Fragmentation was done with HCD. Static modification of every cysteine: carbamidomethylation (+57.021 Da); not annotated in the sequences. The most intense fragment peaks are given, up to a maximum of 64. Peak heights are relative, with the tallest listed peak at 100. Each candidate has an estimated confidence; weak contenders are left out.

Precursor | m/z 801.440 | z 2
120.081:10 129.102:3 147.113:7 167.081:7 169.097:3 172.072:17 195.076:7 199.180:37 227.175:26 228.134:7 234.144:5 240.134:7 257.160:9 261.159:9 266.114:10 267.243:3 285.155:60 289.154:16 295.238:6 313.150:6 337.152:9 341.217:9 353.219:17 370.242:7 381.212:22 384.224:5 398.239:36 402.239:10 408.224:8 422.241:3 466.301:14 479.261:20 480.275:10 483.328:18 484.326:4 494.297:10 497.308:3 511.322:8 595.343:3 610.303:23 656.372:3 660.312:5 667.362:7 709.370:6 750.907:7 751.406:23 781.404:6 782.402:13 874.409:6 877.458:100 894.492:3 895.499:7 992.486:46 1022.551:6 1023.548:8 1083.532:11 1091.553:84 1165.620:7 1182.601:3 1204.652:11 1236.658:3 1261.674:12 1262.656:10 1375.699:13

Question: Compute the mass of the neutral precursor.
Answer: Multiplying (m/z − 1.00728) by 2 gives a neutral mass of 1600.865 Da.

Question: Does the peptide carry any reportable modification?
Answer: No, none to report.

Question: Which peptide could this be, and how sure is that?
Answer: LLNGIVDPAVMGGFAK
How sure: 99%
Lower-ranked matches: none

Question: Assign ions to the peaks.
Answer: 120.081 -> F immonium, 129.102 -> y1-H2O, 147.113 -> y1, 169.097 -> internal-PA, 172.072 -> internal-NG, 199.180 -> a2, 227.175 -> b2, 228.134 -> internal-LN, 285.155 -> internal-LNG, 341.217 -> b3, 370.242 -> a4, 381.212 -> b4-NH3, 384.224 -> internal-NGIV, 398.239 -> b4, 422.241 -> y4, 479.261 -> y5, 483.328 -> a5, 494.297 -> b5-NH3, 511.322 -> b5, 610.303 -> y6, 709.370 -> y7, 877.458 -> y9, 992.486 -> y10, 1091.553 -> y11, 1375.699 -> y14

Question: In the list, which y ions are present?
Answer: y1, y4, y5, y6, y7, y9, y10, y11 and y14.